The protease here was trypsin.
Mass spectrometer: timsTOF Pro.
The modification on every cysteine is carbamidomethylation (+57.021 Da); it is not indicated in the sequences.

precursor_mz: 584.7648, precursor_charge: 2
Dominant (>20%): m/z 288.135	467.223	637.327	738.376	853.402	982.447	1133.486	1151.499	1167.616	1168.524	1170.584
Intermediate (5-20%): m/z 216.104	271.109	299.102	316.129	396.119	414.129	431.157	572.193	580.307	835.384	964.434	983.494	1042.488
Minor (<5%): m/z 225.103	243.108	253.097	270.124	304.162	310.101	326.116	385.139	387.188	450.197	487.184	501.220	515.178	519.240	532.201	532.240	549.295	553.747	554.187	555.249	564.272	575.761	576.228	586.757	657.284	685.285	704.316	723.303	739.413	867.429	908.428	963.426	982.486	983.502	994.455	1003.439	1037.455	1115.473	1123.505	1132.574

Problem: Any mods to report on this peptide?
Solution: No, nothing to report.

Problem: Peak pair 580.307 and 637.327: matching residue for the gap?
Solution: The difference is 57.020, which corresponds to glycine (G), residue mass 57.021.

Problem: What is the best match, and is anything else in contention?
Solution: WEDTGLYER
ID confidence: 0.99

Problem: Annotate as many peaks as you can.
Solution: 288.14 -> a2, 304.16 -> y2, 316.13 -> b2, 387.19 -> int(DTGL), 431.16 -> b3, 450.20 -> y3-NH3, 467.22 -> y3, 532.20 -> b4, 575.76 -> precursor-H2O^2, 580.31 -> y4, 637.33 -> y5, 738.38 -> y6, 835.38 -> y7-H2O, 853.40 -> y7, 964.43 -> y8-H2O, 982.45 -> y8, 1168.52 -> precursor